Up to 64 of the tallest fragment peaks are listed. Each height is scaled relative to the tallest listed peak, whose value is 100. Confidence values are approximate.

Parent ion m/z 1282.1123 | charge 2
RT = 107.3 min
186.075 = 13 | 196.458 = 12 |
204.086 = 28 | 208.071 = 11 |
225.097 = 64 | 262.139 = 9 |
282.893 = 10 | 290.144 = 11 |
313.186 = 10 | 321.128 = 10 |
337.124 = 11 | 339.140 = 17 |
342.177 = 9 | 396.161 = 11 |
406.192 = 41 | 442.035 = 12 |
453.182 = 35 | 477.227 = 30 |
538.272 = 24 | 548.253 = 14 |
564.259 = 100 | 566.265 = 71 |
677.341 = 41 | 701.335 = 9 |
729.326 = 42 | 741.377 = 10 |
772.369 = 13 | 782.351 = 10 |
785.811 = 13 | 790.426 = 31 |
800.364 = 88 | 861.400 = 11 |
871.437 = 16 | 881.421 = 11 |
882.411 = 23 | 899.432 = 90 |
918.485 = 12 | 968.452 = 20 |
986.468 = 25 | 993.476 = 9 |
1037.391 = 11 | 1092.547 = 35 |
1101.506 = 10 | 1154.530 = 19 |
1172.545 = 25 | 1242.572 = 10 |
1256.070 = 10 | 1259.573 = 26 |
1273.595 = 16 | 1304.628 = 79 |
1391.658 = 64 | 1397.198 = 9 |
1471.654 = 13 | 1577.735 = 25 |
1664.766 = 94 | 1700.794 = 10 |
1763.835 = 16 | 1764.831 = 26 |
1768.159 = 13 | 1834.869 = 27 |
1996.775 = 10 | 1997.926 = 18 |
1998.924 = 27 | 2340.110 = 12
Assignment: SHNGGIYAVSWSPDSSQLISASGDK - 99%
Modifications: none
Calculated monoisotopic mass: 2562.1987 Da
Share of listed intensity explained: 83%
Bond coverage: 19 of 24
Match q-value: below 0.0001
Species: Sparus aurata
Measured neutral mass: 2562.210 Da
Explained peaks: y_6+ at 564.259, y_16+ at 1664.766, b_9+ at 899.432, b_8+ at 800.364, y_13+ at 1304.628, b_6+ at 566.265, b_2+ at 225.097, y_14+ at 1391.658, b_7+ at 729.326, y_7+ at 677.341, y_4+ at 406.192, b_5+ at 453.182, y_11+ at 1092.547, y_8+ at 790.426, y_5+ at 477.227, y_19+ isotope at 1998.924, y_18+ at 1834.869, y_17+ isotope at 1764.831, b_12+ at 1259.573, y_15+ at 1577.735, b_11+ at 1172.545, b_10+ at 986.468, a_6+ at 538.272, b_10-H2O+ at 968.452, b_11-H2O+ at 1154.530, y_19+ at 1997.926, b_3+ at 339.140, y_17+ at 1763.835, precursor-NH3++ at 1273.595, a_9+ at 871.437, b_6-H2O+ at 548.253, b_14+ at 1471.654, a_8+ at 772.369, y_9+ at 918.485, b_4+ at 396.161, b_9-H2O+ at 881.421, b_3-H2O+ at 321.128, b_8-H2O+ at 782.351, y_2+ at 262.139, internal NGGI at 342.177, a_7+ at 701.335

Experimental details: Source species: Sparus aurata. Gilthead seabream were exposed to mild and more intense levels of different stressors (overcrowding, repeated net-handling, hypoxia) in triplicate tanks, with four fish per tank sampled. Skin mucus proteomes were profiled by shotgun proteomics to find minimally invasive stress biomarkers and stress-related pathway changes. Experimental condition: material: skin mucus; treatment: hypoxia. Digestion protease: trypsin. Spectrometer: Q Exactive.